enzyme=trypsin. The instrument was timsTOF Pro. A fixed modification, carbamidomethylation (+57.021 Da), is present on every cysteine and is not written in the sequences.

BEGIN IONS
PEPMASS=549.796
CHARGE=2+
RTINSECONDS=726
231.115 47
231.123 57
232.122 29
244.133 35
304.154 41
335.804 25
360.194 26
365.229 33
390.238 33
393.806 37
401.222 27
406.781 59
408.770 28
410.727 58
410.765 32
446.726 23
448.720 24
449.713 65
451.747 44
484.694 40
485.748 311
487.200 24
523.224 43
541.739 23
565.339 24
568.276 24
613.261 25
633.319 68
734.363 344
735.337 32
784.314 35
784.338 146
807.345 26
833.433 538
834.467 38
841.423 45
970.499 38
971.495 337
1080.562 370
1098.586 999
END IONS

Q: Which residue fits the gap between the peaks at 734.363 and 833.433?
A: Spacing 99.070 -> valine (V), residue mass 99.068.

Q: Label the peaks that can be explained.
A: 633.319 y5, 734.363 y6, 833.433 y7, 970.499 y8, 485.748 y8^2, 365.229 b3, 565.339 b5, 1098.586 precursor

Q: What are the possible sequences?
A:
- KHVTVTEER, 99%

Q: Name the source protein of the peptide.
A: 3-hydroxybutyryl-CoA dehydratase (CCNA_03613, A0A0H3CC15), residues 23 to 31.

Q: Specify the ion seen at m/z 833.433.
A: m/z 833.433 = y7; the last 7 residues (VTVTEER), charge 1+.

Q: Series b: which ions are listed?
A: b3 and b5.

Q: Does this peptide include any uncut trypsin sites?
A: Number missed: 1, directly after K1.